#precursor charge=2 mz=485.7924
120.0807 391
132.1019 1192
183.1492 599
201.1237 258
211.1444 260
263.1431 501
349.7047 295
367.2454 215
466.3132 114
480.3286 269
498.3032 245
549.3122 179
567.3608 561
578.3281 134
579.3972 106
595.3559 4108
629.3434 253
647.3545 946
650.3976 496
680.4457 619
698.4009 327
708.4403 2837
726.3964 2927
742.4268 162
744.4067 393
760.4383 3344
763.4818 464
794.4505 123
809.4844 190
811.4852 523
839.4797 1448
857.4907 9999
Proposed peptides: {"LPLRVEML": "very high"}
Modified residues: none | Formula: C44H79N11O11S | Monoisotopic mass: 969.5681 Da | Error: +2.2 ppm | Explained intensity: 89% | Bonds covered: 7 of 7 | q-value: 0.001 | Cleavage: one end was not made by the enzyme | Order not fixed by the main ion series: none
Fragment ions: 132.1019 y1; 183.1492 a2; 211.1444 b2; 263.1431 y2; 367.2454 int. PLR; 466.3132 int. PLRV; 480.3286 b4; 498.3032 int. LRVE; 579.3972 b5; 595.3559 int. PLRVE; 629.3434 y5-H2O; 647.3545 y5; 680.4457 a6; 708.4403 b6; 726.3964 int. PLRVEM; 742.4268 y6-H2O; 760.4383 y6; 811.4852 a7; 839.4797 b7; 857.4907 y7

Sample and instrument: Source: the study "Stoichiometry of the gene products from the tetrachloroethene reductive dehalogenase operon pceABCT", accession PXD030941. Digestion was done with trypsin. The data come from Orbitrap Exploris 480.